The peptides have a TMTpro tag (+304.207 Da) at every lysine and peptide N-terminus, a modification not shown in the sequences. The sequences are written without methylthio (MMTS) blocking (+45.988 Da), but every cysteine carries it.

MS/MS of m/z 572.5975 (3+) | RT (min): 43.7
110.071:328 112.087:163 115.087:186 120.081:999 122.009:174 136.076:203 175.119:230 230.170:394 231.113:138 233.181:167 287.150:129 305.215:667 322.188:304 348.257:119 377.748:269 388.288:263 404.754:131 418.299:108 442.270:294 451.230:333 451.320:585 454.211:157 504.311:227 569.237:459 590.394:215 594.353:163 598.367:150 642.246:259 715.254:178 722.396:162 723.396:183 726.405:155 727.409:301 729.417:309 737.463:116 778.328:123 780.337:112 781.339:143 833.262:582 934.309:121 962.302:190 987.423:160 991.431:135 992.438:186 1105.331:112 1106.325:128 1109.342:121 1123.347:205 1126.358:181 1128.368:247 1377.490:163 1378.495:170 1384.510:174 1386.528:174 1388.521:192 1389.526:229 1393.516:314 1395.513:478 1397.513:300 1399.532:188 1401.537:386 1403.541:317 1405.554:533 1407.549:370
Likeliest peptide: CDCDEFRK (confidence 0.98)
Elemental formula: C58[13C]14H116N14[15N]4O21S4 | Calculated mass: 1714.7796 Da | Share of listed intensity explained: 30% | Cleavages seen: 5 of 7 | Peptide ends: one end was not made by the enzyme | Order taken from the database: C3-D4, F6-R7
Ions assigned:
R-NH3 immonium: 112.087
F immonium: 120.081
tag ion: 305.215
y3²⁺: 377.748
y4²⁺: 442.270
y1: 451.320
b1: 454.211
b2: 569.237
y2-NH3: 590.394
y3-NH3: 737.463
b4: 833.262
a5: 934.309
b5: 962.302

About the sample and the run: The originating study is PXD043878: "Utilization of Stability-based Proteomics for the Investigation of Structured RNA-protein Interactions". organism=Homo sapiens. Sample conditions: strain: LNCaP; material: nuclear lysate. Peptides were generated by digestion with trypsin. The mass spectrometer used was Orbitrap Exploris 480, with HCD as the fragmentation method.